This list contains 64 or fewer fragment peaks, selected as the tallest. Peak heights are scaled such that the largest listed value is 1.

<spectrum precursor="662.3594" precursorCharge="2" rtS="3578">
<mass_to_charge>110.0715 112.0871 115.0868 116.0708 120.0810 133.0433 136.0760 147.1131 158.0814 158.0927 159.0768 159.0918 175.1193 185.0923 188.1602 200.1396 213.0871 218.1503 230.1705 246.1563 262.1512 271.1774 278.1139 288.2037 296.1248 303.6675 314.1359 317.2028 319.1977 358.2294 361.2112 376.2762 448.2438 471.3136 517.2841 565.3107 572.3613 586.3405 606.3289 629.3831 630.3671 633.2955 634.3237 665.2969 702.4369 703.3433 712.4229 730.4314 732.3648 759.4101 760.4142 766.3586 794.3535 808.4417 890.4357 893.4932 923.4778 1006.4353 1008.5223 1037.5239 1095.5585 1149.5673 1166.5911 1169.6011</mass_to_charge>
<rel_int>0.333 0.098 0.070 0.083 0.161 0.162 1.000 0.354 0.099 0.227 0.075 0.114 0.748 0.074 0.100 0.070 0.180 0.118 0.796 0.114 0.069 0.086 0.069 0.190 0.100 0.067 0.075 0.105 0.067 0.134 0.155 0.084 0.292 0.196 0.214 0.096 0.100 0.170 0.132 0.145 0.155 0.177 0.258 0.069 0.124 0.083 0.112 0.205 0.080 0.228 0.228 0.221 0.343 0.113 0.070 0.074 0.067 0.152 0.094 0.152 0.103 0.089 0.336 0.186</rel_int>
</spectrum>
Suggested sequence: (tmt)-SAELEYNLR
Posterior probability: 0.99
Close rivals: none
PTMs: a TMT 6/10/11-plex tag on the N-terminus | Bond coverage: 6 of 8 | From protein: Calcium uniporter protein, mitochondrial (MCU, Q8IQ70) | Position in protein: 323-331 | Species: Drosophila melanogaster | Measured neutral mass: 1322.704 Da | Residues the ladder does not order: A2-E3, Y6-N7
Peak assignments: 175.1193 y1, 288.2037 y2, 565.3107 y4, 317.2028 b1, 517.2841 b3, 630.3671 b4, 759.4101 b5, 158.0927 y1-NH3, 271.1774 y2-NH3, 112.0871 R-NH3 immonium, 136.0760 Y immonium, 230.1705 intact tag

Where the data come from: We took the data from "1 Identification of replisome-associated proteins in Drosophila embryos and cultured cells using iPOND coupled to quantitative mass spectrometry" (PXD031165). Biological source: Drosophila melanogaster. Sample details: extract: iPOND streptavidin pull-down of EdU-labelled nascent chromatin; multiplexed conditions: EdU pulse and thymidine chase replicates. Protease used: trypsin. The fragments were produced by HCD.